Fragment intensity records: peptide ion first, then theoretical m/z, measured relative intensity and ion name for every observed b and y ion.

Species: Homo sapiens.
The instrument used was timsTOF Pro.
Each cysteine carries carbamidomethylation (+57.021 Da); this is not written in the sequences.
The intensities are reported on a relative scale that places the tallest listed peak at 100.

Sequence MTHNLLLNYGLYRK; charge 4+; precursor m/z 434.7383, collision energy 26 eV
#1 318.695 (100) y5++
#2 370.154 (63) b3
#3 466.277 (33) y3
#4 484.197 (36) b4
#5 513.790 (48) y8++
#6 570.332 (68) y9++
#7 579.361 (52) y4
#8 597.281 (61) b5
#9 636.383 (32) y5
#10 710.365 (42) b6
#11 799.446 (54) y6
#12 913.489 (34) y7

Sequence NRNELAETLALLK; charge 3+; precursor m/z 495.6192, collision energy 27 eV
#1 271.151 (72) b2
#2 349.683 (46) b6++
#3 373.281 (38) y3
#4 385.194 (82) b3
#5 444.318 (54) y4
#6 514.237 (100) b4
#7 557.402 (42) y5
#8 627.321 (81) b5
#9 658.450 (73) y6
#10 698.358 (39) b6
#11 787.492 (59) y7
#12 827.401 (65) b7
#13 858.529 (84) y8
#14 928.448 (22) b8
#15 971.614 (16) y9

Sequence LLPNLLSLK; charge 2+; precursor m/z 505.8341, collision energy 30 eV
#1 227.175 (69) b2
#2 260.197 (44) y2
#3 347.229 (38) y3
#4 438.271 (44) b4
#5 460.313 (85) y4
#6 573.397 (54) y5
#7 687.440 (67) y6
#8 784.493 (100) y7
#9 897.577 (32) y8

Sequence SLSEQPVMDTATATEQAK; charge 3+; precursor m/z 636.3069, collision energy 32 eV
#1 410.214 (56) y8++
#2 417.198 (99) b4
#3 475.251 (29) y4
#4 545.257 (20) b5
#5 576.299 (100) y5
#6 642.309 (7) b6
#7 647.336 (52) y6
#8 741.378 (25) b7
#9 748.384 (90) y7
#10 819.421 (44) y8
#11 872.418 (14) b8
#12 920.468 (39) y9
#13 987.445 (27) b9
#14 1035.495 (24) y10
#15 1088.493 (35) b10
#16 1166.536 (31) y11
#17 1265.604 (45) y12
#18 1362.657 (33) y13

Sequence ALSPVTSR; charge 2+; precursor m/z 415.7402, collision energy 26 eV
#1 363.199 (54) y3
#2 462.267 (35) y4
#3 559.320 (46) y5
#4 646.352 (100) y6
#5 759.436 (63) y7

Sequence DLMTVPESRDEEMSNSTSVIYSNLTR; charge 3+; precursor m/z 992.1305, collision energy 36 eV
#1 360.159 (31) b3
#2 461.206 (100) b4
#3 560.275 (55) b5
#4 590.326 (62) y5
#5 753.389 (57) y6
#6 866.473 (11) y7
#7 965.541 (78) y8

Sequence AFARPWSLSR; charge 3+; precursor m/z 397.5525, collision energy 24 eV
#1 446.251 (100) b4
#2 462.267 (52) y4
#3 486.772 (87) y8++
#4 560.307 (77) y9++
#5 648.346 (48) y5
#6 729.383 (48) b6
#7 745.399 (47) y6
#8 816.415 (26) b7

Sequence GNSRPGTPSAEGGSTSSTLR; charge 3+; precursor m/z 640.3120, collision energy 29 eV
#1 288.203 (23) y2
#2 335.667 (100) b7++
#3 415.205 (41) b4
#4 427.709 (42) b9++
#5 463.228 (32) b10++
#6 476.283 (66) y4
#7 527.749 (39) b11++
#8 533.262 (75) y11++
#9 556.260 (45) b12++
#10 563.315 (35) y5
#11 569.279 (34) b6
#12 584.771 (48) b13++
#13 625.305 (75) y13++
#14 628.287 (54) b14++
#15 664.362 (25) y6
#16 670.327 (84) b7
#17 678.811 (19) b15++
#18 704.339 (11) y15++
#19 722.327 (6) b16++
#20 751.394 (37) y7
#21 808.416 (5) y8
#22 854.411 (61) b9
#23 865.437 (66) y9
#24 925.449 (66) b10
#25 994.480 (21) y10
#26 1065.517 (22) y11
#27 1152.549 (39) y12

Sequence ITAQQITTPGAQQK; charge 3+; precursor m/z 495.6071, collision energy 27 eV
#1 215.139 (46) b2
#2 314.674 (52) y6++
#3 531.289 (100) y5
#4 542.293 (42) b5
#5 628.341 (21) y6
#6 729.389 (46) y7
#7 830.437 (45) y8
#8 943.521 (20) y9

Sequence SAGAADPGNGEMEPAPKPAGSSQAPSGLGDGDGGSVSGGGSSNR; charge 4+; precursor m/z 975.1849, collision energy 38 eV
#1 376.194 (59) y3
#2 463.226 (98) y4
#3 473.199 (87) b6
#4 520.247 (76) y5
#5 634.290 (100) y7
#6 721.322 (50) y8
#7 820.391 (76) y9
#8 860.380 (62) y20++
#9 907.423 (61) y10
#10 927.380 (46) b11
#11 964.444 (53) y11
#12 1003.444 (96) y23++
#13 1021.466 (44) y12
#14 1046.960 (42) y24++
#15 1054.471 (71) b23++
#16 1058.421 (34) b12
#17 1089.990 (65) b24++
#18 1136.493 (77) y13
#19 1210.543 (61) b27++
#20 1223.563 (28) y28++
#21 1308.541 (21) y15

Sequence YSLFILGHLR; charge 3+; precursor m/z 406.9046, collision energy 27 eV
#1 251.103 (90) b2
#2 298.187 (100) y5++
#3 425.262 (76) y3
#4 428.264 (87) y7++
#5 482.283 (64) y4
#6 511.255 (60) b4
#7 595.367 (93) y5
#8 708.452 (62) y6
#9 855.520 (79) y7